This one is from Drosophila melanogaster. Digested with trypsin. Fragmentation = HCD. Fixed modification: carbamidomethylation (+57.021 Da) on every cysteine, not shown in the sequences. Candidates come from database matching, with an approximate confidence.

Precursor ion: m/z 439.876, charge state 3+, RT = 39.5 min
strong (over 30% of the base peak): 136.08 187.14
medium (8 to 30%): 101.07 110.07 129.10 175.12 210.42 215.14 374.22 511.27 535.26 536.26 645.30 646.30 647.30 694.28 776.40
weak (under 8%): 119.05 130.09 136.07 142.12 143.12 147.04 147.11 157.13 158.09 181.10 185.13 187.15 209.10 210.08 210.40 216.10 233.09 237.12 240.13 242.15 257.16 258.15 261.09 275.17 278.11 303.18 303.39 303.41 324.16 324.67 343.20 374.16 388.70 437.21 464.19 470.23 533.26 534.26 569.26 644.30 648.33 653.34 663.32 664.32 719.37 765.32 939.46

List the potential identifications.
{"YNTYGAHHAGAR": "99%"}

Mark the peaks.
immonium H 110.07
immonium Y 136.08
y1-NH3 158.09
y1 175.12
b2-NH3 261.09
b2 278.11
y3 303.18
y6²⁺ 324.67
y4 374.22
y8²⁺ 388.70
b8-NH3²⁺ 464.19
y9²⁺ 470.23
y5 511.27
y11-NH3²⁺ 569.26
y6 648.33
y7 719.37
y8 776.40
y9 939.46

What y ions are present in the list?
y1, y3, y4, y5, y6, y7, y8 and y9.

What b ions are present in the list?
b2.